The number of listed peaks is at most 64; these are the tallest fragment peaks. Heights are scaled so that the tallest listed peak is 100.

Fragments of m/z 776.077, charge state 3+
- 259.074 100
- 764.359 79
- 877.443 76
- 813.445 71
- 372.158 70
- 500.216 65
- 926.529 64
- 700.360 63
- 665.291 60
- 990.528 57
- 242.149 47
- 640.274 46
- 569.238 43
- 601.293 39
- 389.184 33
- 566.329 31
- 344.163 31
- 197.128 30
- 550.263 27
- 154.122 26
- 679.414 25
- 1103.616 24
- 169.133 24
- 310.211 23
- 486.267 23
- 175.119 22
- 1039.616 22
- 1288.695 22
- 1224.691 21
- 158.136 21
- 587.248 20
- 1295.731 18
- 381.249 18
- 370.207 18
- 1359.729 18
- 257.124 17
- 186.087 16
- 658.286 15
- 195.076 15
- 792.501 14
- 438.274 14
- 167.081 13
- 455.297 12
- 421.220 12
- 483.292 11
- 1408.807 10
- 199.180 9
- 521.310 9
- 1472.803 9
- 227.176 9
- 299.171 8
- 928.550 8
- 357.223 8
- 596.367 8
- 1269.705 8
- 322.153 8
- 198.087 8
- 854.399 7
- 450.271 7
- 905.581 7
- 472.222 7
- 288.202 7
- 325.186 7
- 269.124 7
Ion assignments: 175.119 (y1+ +R), 322.153 (y2+ +M[+15.9949]), 421.220 (y3+ +V), 550.263 (y4+ +E), 665.291 (y5+ +D), 764.359 (y6+ +V), 877.443 (y7+ +L), 990.528 (y8+ +L), 1103.616 (y9+ +L), 1288.695 (y11+ +GQ), 1359.729 (y12+ +A), 1472.803 (y13+ +L), 259.074 (b2+ +[-17.0265]-QM[+15.9949]), 372.158 (b3+ +L), 500.216 (b4+ +Q), 587.248 (b5+ +S), 658.286 (b6+ +A), 854.399 (b8+ +PV), 357.223 (y3-CH4SO+), 486.267 (y4-CH4SO+), 601.293 (y5-CH4SO+), 700.360 (y6-CH4SO+), 813.445 (y7-CH4SO+), 926.529 (y8-CH4SO+), 1039.616 (y9-CH4SO+), 1224.691 (y11-CH4SO+), 1295.731 (y12-CH4SO+), 1408.807 (y13-CH4SO+), 195.076 (b2-CH4SO+), 569.238 (b5-H2O+), 640.274 (b6-H2O+), 344.163 (a3+), 472.222 (a4+), 169.133 (int(PV-CO)), 186.087 (int(GQ)), 197.128 (int(PV)), 199.180 (int(LL-CO)), 227.176 (int(LL)), 242.149 (int(LQ)), 257.124 (int(AGQ)), 299.171 (int(GQL)), 310.211 (int(PVL)), 370.207 (int(LAGQ)), 381.249 (int(APVL)), 389.184 (int(M[+15.9949]LQ)), 438.274 (int(PVLAG)), 566.329 (int(PVLAGQ))
ID: [-17.0265]-QM[+15.9949]LQSAPVLAGQLLLVDEVM[+15.9949]R [secure, 99%]
Molecular formula: C101H172N26O32S2
Intensity explained: 88%
Backbone bonds with an ion: 17 of 20
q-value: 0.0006
Protein: Uncharacterized protein (CHLRE_09g397200v5, A0A2K3DD34)
Species: Chlamydomonas reinhardtii
Precursor neutral mass: 2325.209 Da
Order taken from the database: Q1-M2, P7-V8, G11-Q12

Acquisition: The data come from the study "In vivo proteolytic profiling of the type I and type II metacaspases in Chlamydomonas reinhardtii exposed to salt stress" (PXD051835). Sample organism: Chlamydomonas reinhardtii. Conditions of this sample: material: cells; extract: N-terminal peptides enriched by strong cation exchange; mix: wild type (light label) and metacaspase mutant (heavy label). Digested with trypsin. Acquisition: HCD on Q Exactive HF.